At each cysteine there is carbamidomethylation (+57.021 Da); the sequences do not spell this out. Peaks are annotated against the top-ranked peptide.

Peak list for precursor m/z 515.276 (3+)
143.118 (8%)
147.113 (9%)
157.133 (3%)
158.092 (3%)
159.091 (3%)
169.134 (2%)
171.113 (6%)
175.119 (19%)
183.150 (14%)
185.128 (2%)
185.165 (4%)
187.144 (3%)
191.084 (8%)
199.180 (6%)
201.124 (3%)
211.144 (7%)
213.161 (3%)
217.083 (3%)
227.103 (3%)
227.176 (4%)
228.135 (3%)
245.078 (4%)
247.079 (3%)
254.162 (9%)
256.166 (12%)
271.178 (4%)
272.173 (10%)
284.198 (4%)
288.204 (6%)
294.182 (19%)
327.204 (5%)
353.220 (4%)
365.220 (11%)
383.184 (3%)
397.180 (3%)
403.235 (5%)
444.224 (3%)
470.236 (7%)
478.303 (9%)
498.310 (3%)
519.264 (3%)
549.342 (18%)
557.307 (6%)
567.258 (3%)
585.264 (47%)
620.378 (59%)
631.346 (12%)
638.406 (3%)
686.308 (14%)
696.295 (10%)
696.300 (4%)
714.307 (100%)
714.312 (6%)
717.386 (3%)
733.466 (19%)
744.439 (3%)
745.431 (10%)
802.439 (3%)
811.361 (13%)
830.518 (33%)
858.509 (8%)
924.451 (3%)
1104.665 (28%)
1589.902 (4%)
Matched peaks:
147.113 → y1 +K
294.182 → y2 +F
365.220 → y3 +A
478.303 → y4 +L
549.342 → y5 +A
620.378 → y6 +A
733.466 → y7 +L
830.518 → y8 +P
254.162 → b2 +RP
470.236 → b4 +SE
585.264 → b5 +D
714.307 → b6 +E
811.361 → b7 +P
924.451 → b8 +L
567.258 → b5-H2O
696.295 → b6-H2O
397.180 → b7-H2O(2+)
686.308 → a6
157.133 → LA-CO internal
183.150 → PL-CO internal
185.128 → LA internal
211.144 → PL internal
217.083 → SE internal
227.103 → EP internal
245.078 → ED internal
256.166 → LAA internal
327.204 → AALA internal
353.220 → PLAA internal
403.235 → ALAF internal
Candidate: RPSEDEPLAALAFK (99%)
Modified residues: none
Theoretical neutral mass: 1542.8042 Da
Intensity explained: 69%
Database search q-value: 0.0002
Protein match: Elongation factor G (fusA1, A0ABY3Z3I9)
Residues: 315-328
Protein's organism: Streptomyces rimosus
Observed mass: 1542.806 Da
Order not shown by the fragments: R1-P2, S3-E4

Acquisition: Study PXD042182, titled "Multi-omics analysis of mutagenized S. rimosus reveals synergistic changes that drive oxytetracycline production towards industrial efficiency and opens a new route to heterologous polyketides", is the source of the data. Sample organism: Streptomyces rimosus subsp. rimosus. Conditions of this sample: material: cells. The sample was digested using trypsin. Which instrument? Q Exactive HF. Note that fragments of known charge are reported as if singly charged.